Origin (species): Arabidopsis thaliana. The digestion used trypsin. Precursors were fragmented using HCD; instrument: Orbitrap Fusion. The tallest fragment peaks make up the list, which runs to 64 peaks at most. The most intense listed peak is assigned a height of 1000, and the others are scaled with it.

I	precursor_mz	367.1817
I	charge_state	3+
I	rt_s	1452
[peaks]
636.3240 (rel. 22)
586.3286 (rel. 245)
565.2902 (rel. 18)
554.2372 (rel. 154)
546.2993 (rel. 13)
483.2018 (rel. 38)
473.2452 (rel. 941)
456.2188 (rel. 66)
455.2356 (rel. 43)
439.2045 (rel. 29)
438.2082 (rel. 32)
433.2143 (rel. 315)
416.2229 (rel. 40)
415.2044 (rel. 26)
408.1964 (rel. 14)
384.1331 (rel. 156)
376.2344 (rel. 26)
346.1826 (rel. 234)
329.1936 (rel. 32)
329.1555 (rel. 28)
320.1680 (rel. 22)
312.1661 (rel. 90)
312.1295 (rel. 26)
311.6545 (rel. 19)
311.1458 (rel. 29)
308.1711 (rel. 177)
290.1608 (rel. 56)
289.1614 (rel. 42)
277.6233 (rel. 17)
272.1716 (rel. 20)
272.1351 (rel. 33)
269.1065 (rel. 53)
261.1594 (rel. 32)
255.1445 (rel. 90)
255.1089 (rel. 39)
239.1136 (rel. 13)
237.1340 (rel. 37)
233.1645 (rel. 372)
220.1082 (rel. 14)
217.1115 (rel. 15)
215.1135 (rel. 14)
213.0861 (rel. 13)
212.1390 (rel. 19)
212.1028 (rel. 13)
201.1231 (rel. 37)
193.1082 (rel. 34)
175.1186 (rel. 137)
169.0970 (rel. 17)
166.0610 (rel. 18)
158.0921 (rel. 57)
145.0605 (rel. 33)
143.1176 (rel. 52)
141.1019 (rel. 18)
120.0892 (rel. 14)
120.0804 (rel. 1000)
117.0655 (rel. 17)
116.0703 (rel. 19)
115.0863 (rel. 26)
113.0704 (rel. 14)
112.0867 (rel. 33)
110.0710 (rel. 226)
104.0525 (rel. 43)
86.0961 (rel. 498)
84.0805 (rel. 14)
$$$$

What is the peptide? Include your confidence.
AVHMDISGNR
Confidence: 0.99
Other candidates: none

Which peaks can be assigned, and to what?
175.12 (y1 +R), 289.16 (y2 +N), 346.18 (y3 +G), 433.21 (y4 +S), 217.11 (y4²⁺), 546.30 (y5 +I), 308.17 (b3 +AVH), 220.11 (b4²⁺ +M), 554.24 (b5 +D), 277.62 (b5²⁺), 158.09 (y1-NH3), 272.14 (y2-NH3), 329.16 (y3-NH3), 415.20 (y4-H2O), 290.16 (b3-H2O), 143.12 (a2), 384.13 (HMD internal), 483.20 (VHMD internal), 86.10 (L/I immonium), 104.05 (M immonium), 110.07 (H immonium), 112.09 (R-NH3 immonium)

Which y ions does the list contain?
y1, y2, y3, y4 and y5.

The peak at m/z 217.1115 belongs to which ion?
The peak at m/z 217.1115 belongs to y4²⁺, i.e. the last 4 residues (SGNR), charge 2+.

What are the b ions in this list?
b3, b4 and b5.